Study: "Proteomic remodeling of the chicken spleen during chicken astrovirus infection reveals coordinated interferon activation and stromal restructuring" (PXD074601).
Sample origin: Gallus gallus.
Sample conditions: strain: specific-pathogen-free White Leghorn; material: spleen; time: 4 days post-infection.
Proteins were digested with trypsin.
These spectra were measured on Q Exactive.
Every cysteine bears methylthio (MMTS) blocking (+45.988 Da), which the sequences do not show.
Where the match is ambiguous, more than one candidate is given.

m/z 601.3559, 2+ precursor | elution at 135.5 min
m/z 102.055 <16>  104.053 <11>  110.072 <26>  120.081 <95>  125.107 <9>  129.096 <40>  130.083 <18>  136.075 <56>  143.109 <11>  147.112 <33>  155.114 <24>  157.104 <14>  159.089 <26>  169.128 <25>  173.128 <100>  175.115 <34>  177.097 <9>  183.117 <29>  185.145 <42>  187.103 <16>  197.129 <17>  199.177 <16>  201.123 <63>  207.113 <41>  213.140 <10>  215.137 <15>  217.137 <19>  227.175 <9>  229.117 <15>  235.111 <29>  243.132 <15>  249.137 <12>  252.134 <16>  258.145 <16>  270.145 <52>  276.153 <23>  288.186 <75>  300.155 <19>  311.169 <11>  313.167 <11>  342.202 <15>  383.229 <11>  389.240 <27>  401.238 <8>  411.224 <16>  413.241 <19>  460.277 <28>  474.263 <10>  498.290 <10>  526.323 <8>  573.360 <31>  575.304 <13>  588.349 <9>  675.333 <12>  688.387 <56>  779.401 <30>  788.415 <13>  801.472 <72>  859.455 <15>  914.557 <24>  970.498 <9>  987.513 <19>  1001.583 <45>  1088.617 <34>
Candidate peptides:
1. LSSLLDLALEK (confidence 99%)
Modified residues: none; Calculated mass: 1200.6966 Da; Share of listed intensity explained: 42%; Cleavages seen: 10 of 10; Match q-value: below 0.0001
Peak annotations:
* 147.11 = y1
* 276.15 = y2
* 389.24 = y3
* 460.28 = y4
* 573.36 = y5
* 688.39 = y6
* 801.47 = y7
* 914.56 = y8
* 1001.58 = y9
* 1088.62 = y10
* 201.12 = b2
* 401.24 = b4
* 258.15 = y2-H2O
* 270.15 = b3-H2O
* 383.23 = b4-H2O
* 173.13 = a2
* 300.16 = DLA internal
* 342.20 = LLD internal
* 413.24 = LDLA internal
* 102.06 = imm E